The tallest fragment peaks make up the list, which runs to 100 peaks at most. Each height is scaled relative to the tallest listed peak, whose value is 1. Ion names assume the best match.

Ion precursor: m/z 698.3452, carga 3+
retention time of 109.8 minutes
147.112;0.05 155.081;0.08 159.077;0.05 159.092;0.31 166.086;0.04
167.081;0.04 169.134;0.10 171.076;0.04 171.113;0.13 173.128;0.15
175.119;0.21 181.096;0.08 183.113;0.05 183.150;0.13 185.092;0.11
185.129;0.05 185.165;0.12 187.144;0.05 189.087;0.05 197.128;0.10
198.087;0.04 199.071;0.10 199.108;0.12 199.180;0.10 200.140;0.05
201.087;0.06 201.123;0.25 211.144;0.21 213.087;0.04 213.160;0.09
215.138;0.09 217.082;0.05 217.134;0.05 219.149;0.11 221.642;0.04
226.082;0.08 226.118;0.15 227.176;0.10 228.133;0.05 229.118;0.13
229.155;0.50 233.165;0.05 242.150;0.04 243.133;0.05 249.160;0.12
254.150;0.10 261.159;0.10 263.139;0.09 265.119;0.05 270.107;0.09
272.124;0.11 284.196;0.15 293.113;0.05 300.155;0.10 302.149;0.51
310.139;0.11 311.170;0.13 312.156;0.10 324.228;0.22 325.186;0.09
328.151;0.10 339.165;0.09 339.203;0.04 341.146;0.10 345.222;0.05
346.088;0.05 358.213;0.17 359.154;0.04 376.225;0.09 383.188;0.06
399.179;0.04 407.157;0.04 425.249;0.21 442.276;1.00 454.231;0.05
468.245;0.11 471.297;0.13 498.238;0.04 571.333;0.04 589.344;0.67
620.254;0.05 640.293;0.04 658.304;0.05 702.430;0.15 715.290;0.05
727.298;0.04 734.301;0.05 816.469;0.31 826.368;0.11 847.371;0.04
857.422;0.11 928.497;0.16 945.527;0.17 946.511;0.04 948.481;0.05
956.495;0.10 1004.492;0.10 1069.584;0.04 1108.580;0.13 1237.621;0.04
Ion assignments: 175.119: y(1) | 345.222: y(3) | 442.276: y(4) | 221.642: y(4) 2+ | 589.344: y(5) | 702.430: y(6) | 816.469: y(7) | 945.527: y(8) | 1108.580: y(9) | 1237.621: y(10) | 272.124: b(3) | 359.154: b(4) | 658.304: b(7) | 425.249: y(4)-NH3 | 928.497: y(8)-NH3 | 341.146: b(4)-H2O | 454.231: b(5)-H2O | 640.293: b(7)-H2O | 300.155: LAD internal | 302.149: FPG internal | 310.139: PTE-H2O internal | 328.151: PTE internal | 358.213: LFP internal | 407.157: YEN internal | 620.254: PTEYE internal | 734.301: PTEYEN internal
Top candidate: AAESLADPTEYENLFPGLR, confident
Monoisotopic mass: 2092.0113 Da
Error: +1.2 ppm
Bonds covered: 12 of 18
From protein: Coatomer subunit beta' (copb2, Q6JWU7)
Location: 784-802
Taxon: Danio rerio
Stretches of unproven order: A1-E3, L5-D7, P8-T9, G17-L18

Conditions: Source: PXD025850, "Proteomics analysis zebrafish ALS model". The sample was taken from Danio rerio. The sample: material: whole larvae; time: 6 days post fertilization. The proteins had been digested by trypsin. Run on Q Exactive.